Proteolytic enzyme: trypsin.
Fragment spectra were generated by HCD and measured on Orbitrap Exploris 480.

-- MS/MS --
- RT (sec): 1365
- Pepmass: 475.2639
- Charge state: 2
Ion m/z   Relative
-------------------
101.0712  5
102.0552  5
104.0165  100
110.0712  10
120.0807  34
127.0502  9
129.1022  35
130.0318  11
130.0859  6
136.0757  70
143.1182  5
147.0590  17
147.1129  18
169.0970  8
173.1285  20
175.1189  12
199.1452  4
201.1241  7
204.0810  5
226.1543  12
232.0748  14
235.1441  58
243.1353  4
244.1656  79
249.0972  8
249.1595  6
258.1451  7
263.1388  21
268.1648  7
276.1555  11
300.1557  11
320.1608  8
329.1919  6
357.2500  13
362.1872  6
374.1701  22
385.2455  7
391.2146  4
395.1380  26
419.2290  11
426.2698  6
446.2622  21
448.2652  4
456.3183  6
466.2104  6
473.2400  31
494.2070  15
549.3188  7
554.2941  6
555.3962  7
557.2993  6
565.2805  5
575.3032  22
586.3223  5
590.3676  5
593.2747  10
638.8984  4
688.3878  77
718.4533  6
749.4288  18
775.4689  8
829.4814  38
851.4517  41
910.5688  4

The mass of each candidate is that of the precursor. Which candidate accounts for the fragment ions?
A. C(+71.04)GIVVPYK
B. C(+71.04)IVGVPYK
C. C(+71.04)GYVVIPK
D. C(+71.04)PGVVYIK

C

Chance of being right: 90%
Fragment matches:
129.1022	y1-18
130.0859	y1-17
136.0757	Imm-Y
147.0590	a1
147.1129	y1
204.0810	a2
226.1543	y2-18
232.0748	b2
244.1656	y2
320.1608	int. GYV
357.2500	y3
395.1380	b3
419.2290	int. GYVV
456.3183	y4
466.2104	a4
494.2070	b4
565.2805	a5
593.2747	b5
718.4533	y6
775.4689	y7